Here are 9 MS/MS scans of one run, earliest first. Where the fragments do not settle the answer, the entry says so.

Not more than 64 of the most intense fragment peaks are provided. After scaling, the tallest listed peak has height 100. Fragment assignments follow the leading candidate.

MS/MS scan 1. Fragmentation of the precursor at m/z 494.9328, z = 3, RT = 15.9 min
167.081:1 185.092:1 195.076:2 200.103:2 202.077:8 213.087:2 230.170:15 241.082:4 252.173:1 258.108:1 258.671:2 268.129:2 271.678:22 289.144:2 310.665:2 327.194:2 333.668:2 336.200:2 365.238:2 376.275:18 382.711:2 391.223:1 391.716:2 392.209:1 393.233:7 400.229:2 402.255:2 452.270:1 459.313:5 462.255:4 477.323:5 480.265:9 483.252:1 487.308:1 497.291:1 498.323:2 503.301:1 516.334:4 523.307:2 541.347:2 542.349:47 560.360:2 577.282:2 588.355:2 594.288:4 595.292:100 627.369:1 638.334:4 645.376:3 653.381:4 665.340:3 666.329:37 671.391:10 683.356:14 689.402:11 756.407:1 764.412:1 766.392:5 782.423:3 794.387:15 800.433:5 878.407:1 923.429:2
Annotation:
ion	m/z
y1	376.275
y2	477.323
y3	560.360
y4	689.402
b1	393.233
b2	480.265
b3	595.292
b4	666.329
b5	794.387
b6	923.429
y2-H2O	459.313
y3-H2O	542.349
y3-H2O++	271.678
y4-H2O	671.391
y4-H2O++	336.200
y5-NH3	800.433
y5-H2O++	400.229
b2-H2O	462.255
b3-H2O	577.282
a1	365.238
a2	452.270
a4	638.334
a5	766.392
int(T(-18.01)T-H2O)	167.081
int(T(-18.01)T)	185.092
int(ET(-18.01)-H2O)	195.076
int(AQ)	200.103
int(ET(-18.01))	213.087
int(QE)	258.108
cleaved tag	230.170
Matches: {"(+229.16)-YSDAQET(-18.01)TK(+229.16)": "more likely than not", "(+229.16)-YSDAQETT(-18.01)K(+229.16)": "less likely"}

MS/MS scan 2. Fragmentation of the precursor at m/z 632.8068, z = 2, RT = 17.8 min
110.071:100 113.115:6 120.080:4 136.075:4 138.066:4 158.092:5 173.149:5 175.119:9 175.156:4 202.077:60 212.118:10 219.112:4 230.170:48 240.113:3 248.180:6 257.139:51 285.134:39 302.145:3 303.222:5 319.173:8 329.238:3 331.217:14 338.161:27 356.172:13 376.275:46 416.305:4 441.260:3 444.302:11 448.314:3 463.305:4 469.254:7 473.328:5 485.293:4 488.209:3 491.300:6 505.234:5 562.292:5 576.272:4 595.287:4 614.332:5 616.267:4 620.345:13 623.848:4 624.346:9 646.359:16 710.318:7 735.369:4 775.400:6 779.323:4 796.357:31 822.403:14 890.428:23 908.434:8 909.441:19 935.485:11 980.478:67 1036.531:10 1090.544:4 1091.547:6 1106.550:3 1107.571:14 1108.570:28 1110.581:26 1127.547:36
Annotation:
ion	m/z
y1	175.119
y3	319.173
y5	505.234
y6	576.272
y8	796.357
y9	909.441
y10	980.478
y11	1127.547
b2	285.134
b3	356.172
b4	469.254
y1-NH3	158.092
y3-NH3	302.145
y5-NH3	488.209
y7-NH3	616.267
b3-H2O	338.161
a2	257.139
a4	441.260
int(FA)	219.112
Imm-H	110.071
Imm-F	120.080
Imm-Y	136.075
Matches: {"HFALYGAGESGR": "almost certain"}
Mods: none
Chemical formula: C56H81N17O17
Calculated monoisotopic mass: 1263.5996 Da
Residues whose order the peaks leave open: Y5-G6, G8-E9, S10-G11

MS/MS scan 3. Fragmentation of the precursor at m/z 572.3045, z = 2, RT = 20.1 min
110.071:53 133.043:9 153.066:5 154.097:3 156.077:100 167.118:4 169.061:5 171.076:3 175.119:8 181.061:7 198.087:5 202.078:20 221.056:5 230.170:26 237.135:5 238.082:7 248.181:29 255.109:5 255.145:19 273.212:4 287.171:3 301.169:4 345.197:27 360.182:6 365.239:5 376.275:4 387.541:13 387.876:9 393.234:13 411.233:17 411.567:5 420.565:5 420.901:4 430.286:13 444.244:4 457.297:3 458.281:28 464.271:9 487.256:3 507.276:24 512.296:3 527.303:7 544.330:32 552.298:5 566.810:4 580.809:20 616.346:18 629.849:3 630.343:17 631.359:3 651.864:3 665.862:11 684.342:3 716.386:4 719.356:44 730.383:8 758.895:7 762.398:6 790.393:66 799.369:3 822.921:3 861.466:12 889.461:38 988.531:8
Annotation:
ion	m/z
y1	156.077
y2	255.145
b1	393.234
b2	507.276
b4	719.356
b5	790.393
b6	889.461
b7	988.531
y2-H2O	237.135
a1	365.239
a5	762.398
a6	861.466
Imm-H	110.071
cleaved tag	230.170
Matches: {"(+229.16)-YNPDAVVH": "almost certain"}
Mods: a TMT 6/10/11-plex tag on the N-terminus
Chemical formula: C49[13C]4H79N12[15N]O15
Calculated monoisotopic mass: 1142.5923 Da
Termini: one end was not made by the enzyme
Residues whose order the peaks leave open: P3-D4

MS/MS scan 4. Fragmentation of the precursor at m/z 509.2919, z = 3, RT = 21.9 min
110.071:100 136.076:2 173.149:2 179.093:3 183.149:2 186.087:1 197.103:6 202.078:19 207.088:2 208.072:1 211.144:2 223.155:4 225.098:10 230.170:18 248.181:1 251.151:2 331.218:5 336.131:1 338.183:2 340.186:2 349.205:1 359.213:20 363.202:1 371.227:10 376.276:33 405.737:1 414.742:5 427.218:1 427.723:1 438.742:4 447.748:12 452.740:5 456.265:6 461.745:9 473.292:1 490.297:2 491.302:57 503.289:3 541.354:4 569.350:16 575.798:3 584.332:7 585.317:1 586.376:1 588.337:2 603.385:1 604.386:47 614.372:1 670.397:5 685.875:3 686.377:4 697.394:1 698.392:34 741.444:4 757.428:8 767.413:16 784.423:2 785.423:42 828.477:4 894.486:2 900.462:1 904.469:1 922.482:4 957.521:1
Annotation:
ion	m/z
y1	376.276
y2	491.302
y3	604.386
y4	741.444
y4++	371.227
y5	828.477
y5++	414.742
y6	957.521
y8++	584.332
b1	359.213
b2	456.265
b3	569.350
b4	698.392
b5	785.423
b6	922.482
b6++	461.745
b8++	575.798
y2-H2O	473.292
y3-H2O	586.376
y5-H2O++	405.737
b5-H2O	767.413
b6-H2O	904.469
b6-H2O++	452.740
a1	331.218
a3	541.354
a4	670.397
a5	757.428
a6	894.486
prec-H2O+++	503.289
int(PL-CO)	183.149
int(SH-CO)	197.103
int(SH-H2O)	207.088
int(PL)	211.144
int(HI-CO)	223.155
int(SH)	225.098
int(HI)	251.151
int(SHI)	338.183
int(PLE)	340.186
int(PLES)	427.218
Imm-H	110.071
cleaved tag	230.170
Matches: {"(+229.16)-EPLESHIDK(+229.16)": "almost certain"}
Mods: a TMT 6/10/11-plex tag on the N-terminus and a TMT 6/10/11-plex tag on K9
Chemical formula: C62[13C]8H114N14[15N]2O21
Calculated monoisotopic mass: 1524.8554 Da
Termini: one end was not made by the enzyme
Residues whose order the peaks leave open: none

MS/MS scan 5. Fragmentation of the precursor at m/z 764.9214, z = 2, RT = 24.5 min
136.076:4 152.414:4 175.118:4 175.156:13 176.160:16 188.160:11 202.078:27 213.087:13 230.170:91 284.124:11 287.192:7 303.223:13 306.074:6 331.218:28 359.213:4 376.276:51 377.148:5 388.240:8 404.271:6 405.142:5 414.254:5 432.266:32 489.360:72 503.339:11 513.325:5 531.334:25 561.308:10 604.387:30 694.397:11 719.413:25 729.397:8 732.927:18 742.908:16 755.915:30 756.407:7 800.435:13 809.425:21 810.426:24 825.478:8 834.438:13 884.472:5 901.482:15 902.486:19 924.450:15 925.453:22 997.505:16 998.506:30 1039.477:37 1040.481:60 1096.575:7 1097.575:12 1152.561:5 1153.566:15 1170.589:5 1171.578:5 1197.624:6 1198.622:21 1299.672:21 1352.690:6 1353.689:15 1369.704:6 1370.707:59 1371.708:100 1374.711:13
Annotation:
ion	m/z
y1	376.276
y2	489.360
y3	604.387
y4	719.413
y5	834.438
y6	997.505
y7	1096.575
y8	1197.624
b1	331.218
b2	432.266
b3	531.334
b4	694.397
b5	809.425
b6	924.450
b7	1039.477
b8	1152.561
b2-H2O	414.254
b3-H2O	513.325
a1	303.223
a2	404.271
a3	503.339
Imm-Y	136.076
cleaved tag	230.170
b5 isotope	810.426
b6 isotope	925.453
y6 isotope	998.506
b7 isotope	1040.481
y7 isotope	1097.575
b8 isotope	1153.566
y8 isotope	1198.622
Matches: {"(+229.16)-TTVYDDDIK(+229.16) at M+1": "almost certain"}
Mods: a TMT 6/10/11-plex tag on the N-terminus and a TMT 6/10/11-plex tag on K9
Chemical formula: C62[13C]8H112N12[15N]2O23
Calculated monoisotopic mass: 1526.8234 Da
Residues whose order the peaks leave open: none

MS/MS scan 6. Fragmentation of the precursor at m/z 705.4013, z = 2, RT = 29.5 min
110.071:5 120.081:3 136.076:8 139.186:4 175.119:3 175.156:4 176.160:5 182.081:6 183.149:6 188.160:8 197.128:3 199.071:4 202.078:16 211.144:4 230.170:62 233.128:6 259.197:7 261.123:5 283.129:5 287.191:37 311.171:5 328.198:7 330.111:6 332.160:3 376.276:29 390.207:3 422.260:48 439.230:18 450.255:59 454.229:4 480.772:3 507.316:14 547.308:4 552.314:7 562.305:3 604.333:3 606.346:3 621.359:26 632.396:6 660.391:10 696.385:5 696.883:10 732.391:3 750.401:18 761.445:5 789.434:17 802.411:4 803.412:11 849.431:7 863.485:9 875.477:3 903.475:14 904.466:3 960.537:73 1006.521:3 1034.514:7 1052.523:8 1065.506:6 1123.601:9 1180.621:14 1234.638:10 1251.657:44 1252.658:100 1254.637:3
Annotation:
ion	m/z
y1	376.276
y2	507.316
y3	621.359
y4	750.401
y5	863.485
y6	960.537
y6++	480.772
y7	1123.601
y7++	562.305
b1	287.191
b2	450.255
b3	547.308
b4	660.391
b5	789.434
b6	903.475
b7	1034.514
y3-NH3	604.333
y4-H2O	732.391
a1	259.197
a2	422.260
a4	632.396
a6	875.477
a7	1006.521
prec-H2O++	696.385
prec-NH3++	696.883
int(PL-CO)	183.149
int(PL)	211.144
int(YP-CO)	233.128
int(YP)	261.123
int(PLEN)	454.229
Imm-Y	136.076
cleaved tag	230.170
Matches: {"(+229.16)-GYPLENMK(+229.16)": "highly likely"}
Mods: a TMT 6/10/11-plex tag on the N-terminus and a TMT 6/10/11-plex tag on K8
Chemical formula: C58[13C]8H106N12[15N]2O17S
Calculated monoisotopic mass: 1408.7790 Da
Termini: one end was not made by the enzyme
Residues whose order the peaks leave open: none

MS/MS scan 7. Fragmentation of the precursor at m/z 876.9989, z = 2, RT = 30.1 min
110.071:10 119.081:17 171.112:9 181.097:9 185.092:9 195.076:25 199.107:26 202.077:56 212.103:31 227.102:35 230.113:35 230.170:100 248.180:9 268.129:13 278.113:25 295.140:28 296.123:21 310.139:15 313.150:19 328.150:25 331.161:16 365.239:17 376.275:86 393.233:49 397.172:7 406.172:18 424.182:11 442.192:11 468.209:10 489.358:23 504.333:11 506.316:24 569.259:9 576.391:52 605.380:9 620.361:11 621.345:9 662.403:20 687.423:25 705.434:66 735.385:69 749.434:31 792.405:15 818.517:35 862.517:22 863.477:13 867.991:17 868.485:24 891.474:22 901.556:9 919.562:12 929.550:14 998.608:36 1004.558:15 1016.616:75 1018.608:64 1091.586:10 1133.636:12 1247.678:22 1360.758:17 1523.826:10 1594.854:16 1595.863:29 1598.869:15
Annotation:
ion	m/z
y1	376.275
y2	504.333
y3	605.380
y4	662.403
y5	749.434
y6	862.517
y8	1018.608
y9	1133.636
y10	1247.678
y11	1360.758
b1	393.233
b2	506.316
b3	620.361
b4	735.385
b5	792.405
b6	891.474
b7	1004.558
b8	1091.586
a1	365.239
a6	863.477
prec-H2O++	867.991
prec-NH3++	868.485
cleaved tag	230.170
Matches: {"(+229.16)-YINN(+0.98)GVLSGTQK(+229.16)": "almost certain"}
Mods: a TMT 6/10/11-plex tag on the N-terminus, deamidation on N4 and a TMT 6/10/11-plex tag on K12
Chemical formula: C72[13C]8H131N17[15N]2O24
Calculated monoisotopic mass: 1751.9823 Da
Residues whose order the peaks leave open: none

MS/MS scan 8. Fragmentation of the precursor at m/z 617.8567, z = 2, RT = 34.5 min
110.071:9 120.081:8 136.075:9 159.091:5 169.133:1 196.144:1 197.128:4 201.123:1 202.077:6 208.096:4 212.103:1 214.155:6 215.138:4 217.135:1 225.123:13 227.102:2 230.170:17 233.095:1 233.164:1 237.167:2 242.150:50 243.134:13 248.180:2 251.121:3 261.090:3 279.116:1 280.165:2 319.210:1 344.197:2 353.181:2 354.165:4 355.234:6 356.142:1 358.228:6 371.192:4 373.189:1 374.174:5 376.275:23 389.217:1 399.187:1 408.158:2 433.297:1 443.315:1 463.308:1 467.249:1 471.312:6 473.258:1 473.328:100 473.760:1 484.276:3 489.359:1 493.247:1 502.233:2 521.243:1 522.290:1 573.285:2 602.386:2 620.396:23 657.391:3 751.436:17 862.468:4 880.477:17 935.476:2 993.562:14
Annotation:
ion	m/z
y1	376.275
y2	473.328
y3	620.396
y4	751.436
y5	880.477
y6	993.562
b2	242.150
b3	355.234
b4	484.276
y3-H2O	602.386
y5-H2O	862.468
b2-NH3	225.123
b4-NH3	467.249
a2	214.155
int(IE-CO)	215.138
int(EM-CO)	233.095
int(IE)	243.134
int(MF-CO)	251.121
int(EM)	261.090
int(MF)	279.116
int(QIE-H2O)	353.181
int(QIE)	371.192
int(IEM)	374.174
int(EMF)	408.158
int(QIEM)	502.233
int(IEMF)	521.243
Imm-F	120.081
cleaved tag	230.170
Matches: {"LQIEMFPK(+229.16)": "almost certain"}
Mods: a TMT 6/10/11-plex tag on K8
Chemical formula: C55[13C]4H96N11[15N]O14S
Calculated monoisotopic mass: 1233.6994 Da
Residues whose order the peaks leave open: L1-Q2

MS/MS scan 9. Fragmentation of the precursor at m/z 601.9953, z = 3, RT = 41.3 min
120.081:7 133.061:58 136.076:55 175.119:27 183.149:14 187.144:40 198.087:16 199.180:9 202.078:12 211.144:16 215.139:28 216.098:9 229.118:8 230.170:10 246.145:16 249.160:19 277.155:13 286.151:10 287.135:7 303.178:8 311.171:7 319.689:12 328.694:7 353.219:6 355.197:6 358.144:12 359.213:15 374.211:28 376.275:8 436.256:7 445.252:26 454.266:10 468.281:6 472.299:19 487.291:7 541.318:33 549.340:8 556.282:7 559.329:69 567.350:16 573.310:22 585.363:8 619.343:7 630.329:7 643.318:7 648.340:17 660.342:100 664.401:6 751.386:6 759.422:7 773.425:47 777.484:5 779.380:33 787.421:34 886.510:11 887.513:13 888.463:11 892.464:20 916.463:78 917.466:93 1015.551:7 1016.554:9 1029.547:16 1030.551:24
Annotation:
ion	m/z
y1	175.119
y2	303.178
y3	374.211
y4	445.252
y5	573.310
y6	660.342
y7	773.425
y8	886.510
y9	1015.551
b1	359.213
b2	472.299
b3	559.329
b5	787.421
b6	916.463
b7	1029.547
y2-NH3	286.151
y5-NH3	556.282
y6-NH3	643.318
b3-H2O	541.318
a5	759.422
int(SQ-H2O)	198.087
int(SQ)	216.098
int(SQA)	287.135
int(PME)	358.144
cleaved tag	230.170
y8 isotope	887.513
b6 isotope	917.466
y9 isotope	1016.554
b7 isotope	1030.551
Matches: {"(+229.16)-EISPMEIISQAAQR at M+2": "almost certain"}
Mods: a TMT 6/10/11-plex tag on the N-terminus
Chemical formula: C74[13C]4H133N20[15N]O25S
Calculated monoisotopic mass: 1800.9607 Da
Residues whose order the peaks leave open: P4-M5

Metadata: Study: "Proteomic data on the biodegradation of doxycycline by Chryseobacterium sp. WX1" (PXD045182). Sample from Chryseobacterium sp. P567. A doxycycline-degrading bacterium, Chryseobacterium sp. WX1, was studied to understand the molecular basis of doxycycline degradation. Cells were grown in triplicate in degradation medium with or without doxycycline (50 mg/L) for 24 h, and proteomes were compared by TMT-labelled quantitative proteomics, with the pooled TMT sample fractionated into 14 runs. Sample details: strain: WX1; material: cells; time: 24 h; medium: doxycycline degradation medium. The proteins were cleaved with trypsin. Measured on Orbitrap Exploris 480 (HCD).